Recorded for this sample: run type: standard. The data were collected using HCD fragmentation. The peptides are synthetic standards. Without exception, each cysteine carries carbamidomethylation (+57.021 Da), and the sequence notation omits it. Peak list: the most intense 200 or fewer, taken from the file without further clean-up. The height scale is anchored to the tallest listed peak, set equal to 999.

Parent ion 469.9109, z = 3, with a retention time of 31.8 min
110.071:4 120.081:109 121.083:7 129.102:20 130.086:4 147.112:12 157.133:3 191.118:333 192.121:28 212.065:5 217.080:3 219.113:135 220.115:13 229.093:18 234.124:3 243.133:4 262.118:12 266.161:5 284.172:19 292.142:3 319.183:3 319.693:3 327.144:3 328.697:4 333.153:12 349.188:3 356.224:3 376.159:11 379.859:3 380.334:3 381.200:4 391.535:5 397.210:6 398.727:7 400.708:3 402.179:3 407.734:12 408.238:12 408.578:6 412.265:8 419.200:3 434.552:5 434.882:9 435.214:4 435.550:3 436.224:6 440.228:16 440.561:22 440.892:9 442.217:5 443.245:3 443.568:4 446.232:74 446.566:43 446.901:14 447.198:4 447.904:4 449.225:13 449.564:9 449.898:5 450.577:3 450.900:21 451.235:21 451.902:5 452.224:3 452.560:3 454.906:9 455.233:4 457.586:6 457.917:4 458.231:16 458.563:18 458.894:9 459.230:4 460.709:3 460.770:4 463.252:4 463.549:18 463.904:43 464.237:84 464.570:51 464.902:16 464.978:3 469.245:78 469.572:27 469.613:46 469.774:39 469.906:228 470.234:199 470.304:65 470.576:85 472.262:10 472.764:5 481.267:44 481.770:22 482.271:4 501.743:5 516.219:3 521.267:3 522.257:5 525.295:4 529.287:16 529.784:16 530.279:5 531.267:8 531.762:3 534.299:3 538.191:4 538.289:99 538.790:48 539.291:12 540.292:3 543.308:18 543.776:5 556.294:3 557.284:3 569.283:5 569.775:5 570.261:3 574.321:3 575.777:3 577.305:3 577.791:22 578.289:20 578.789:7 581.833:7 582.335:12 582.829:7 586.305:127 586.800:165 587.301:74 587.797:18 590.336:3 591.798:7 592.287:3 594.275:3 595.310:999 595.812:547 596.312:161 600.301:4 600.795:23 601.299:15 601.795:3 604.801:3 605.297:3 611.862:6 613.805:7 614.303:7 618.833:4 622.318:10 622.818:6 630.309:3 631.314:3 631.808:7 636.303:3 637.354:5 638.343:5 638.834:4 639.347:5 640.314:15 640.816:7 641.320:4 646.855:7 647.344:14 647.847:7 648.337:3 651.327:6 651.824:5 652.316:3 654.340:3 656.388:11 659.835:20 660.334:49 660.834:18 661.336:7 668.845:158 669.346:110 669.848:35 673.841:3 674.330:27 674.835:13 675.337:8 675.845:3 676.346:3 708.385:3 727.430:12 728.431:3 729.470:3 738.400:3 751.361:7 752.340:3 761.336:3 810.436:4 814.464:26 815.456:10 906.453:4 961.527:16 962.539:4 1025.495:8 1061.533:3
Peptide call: AFNNFSALMKHK
P(correct): 99%
Precursor mass error: -1.4 ppm
Backbone bonds with an ion: 11 of 11
Neutral mass: 1406.711 Da
Peaks accounted for: 595.310 -> y10^2; 595.812 -> y10^2 iso1; 191.118 -> a2; 586.800 -> y10-NH3^2; 596.312 -> y10^2 iso2; 668.845 -> y11^2; 219.113 -> b2; 586.305 -> y10-H2O^2; 669.346 -> y11^2 iso1; 120.081 -> imm F; 538.289 -> y9^2; 464.237 -> parent-NH3^3; 587.301 -> y10-NH3^2 iso1; 446.232 -> y11^3; 464.570 -> parent-NH3^3 iso1; 660.334 -> y11-NH3^2; 538.790 -> y9^2 iso1; 481.267 -> y8^2; 463.904 -> parent-H2O^3; 446.566 -> y11^3 iso1; 669.848 -> y11^2 iso2; 192.121 -> a2 iso1; 814.464 -> y7; 481.770 -> y8^2 iso1; 659.835 -> y11-H2O^2; 129.102 -> y1-H2O; 284.172 -> y2; 587.797 -> y10-NH3^2 iso2; 543.308 -> y4; 660.834 -> y11-NH3^2 iso1; 229.093 -> internal-NN; 529.287 -> y9-H2O^2; 464.902 -> parent-NH3^3 iso2; 529.784 -> y9-H2O^2 iso1; 961.527 -> y8; 446.901 -> y11^3 iso2; 220.115 -> b2 iso1; 333.153 -> b3; 539.291 -> y9^2 iso2; 727.430 -> y6; 262.118 -> internal-FN; 147.112 -> y1; 407.734 -> y7^2; 408.238 -> y7^2 iso1; 656.388 -> y5; 376.159 -> internal-FNN; 472.262 -> y8-H2O^2; 412.265 -> y3; 661.336 -> y11-NH3^2 iso2; 398.727 -> y7-H2O^2; 121.083 -> imm F iso1; 397.210 -> y10^3; 266.161 -> y2-H2O; 472.764 -> y8-H2O^2 iso1; 447.198 -> b4; 962.539 -> y8 iso1; 525.295 -> y4-H2O; 482.271 -> y8^2 iso2; 130.086 -> y1-NH3; 328.697 -> y5^2; 110.071 -> imm H; 728.431 -> y6 iso1; 752.340 -> b7; 419.200 -> a4; 234.124 -> internal-FN-CO